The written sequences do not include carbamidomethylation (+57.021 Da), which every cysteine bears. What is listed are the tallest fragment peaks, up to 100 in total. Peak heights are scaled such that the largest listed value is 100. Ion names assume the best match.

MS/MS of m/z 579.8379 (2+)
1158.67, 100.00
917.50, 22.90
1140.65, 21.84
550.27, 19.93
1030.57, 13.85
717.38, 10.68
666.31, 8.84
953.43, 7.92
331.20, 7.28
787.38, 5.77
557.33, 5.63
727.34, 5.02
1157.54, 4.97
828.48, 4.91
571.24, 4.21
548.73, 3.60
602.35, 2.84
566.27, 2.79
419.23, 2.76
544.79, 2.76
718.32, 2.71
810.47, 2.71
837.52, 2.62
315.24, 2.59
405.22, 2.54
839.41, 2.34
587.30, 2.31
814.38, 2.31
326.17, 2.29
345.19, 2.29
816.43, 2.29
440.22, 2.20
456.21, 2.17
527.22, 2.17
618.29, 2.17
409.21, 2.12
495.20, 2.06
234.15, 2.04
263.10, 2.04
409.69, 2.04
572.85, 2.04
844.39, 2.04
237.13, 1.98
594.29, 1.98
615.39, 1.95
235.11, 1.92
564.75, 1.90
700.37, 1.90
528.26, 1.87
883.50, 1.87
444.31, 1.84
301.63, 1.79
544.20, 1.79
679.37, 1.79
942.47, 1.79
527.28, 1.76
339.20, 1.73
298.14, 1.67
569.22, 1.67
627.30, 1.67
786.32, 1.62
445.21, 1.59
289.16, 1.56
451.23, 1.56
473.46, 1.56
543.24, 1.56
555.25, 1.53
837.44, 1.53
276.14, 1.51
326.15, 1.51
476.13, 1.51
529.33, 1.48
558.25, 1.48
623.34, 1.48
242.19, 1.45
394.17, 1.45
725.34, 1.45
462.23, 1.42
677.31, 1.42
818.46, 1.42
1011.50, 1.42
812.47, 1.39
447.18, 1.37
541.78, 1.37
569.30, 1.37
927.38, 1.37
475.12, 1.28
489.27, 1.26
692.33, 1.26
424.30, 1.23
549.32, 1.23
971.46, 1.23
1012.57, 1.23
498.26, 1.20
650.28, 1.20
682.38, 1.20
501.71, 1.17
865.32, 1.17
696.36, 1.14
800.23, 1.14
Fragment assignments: 234.15: y2; 315.24: a3; 331.20: y3; 489.27: y5; 529.33: a5; 557.33: b5; 602.35: y6; 717.38: y7; 810.47: b8-H2O; 816.43: y8; 828.48: b8; 917.50: y9; 1012.57: b10; 1030.57: y10; 1158.67: parent
Candidate peptides: {"KLTVDLGTPSK": "99%"}
Calculated monoisotopic mass: 1157.6656 Da
Intensity explained: 46%
Backbone bonds with an ion: 9 of 10
Protein match: Alpha2 macroglobulin domain-containing extracellular protein (CCNA_03686, A0A0H3CDR9)
Location: 904-914
Observed mass: 1157.661 Da
Order not shown by the fragments: G7-T8

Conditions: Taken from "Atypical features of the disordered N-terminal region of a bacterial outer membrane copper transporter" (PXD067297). This sample is of Caulobacter vibrioides NA1000 origin. Sample details: strain: NA1000; medium: PYE. The proteins were cleaved with trypsin. Acquisition instrument: timsTOF Pro.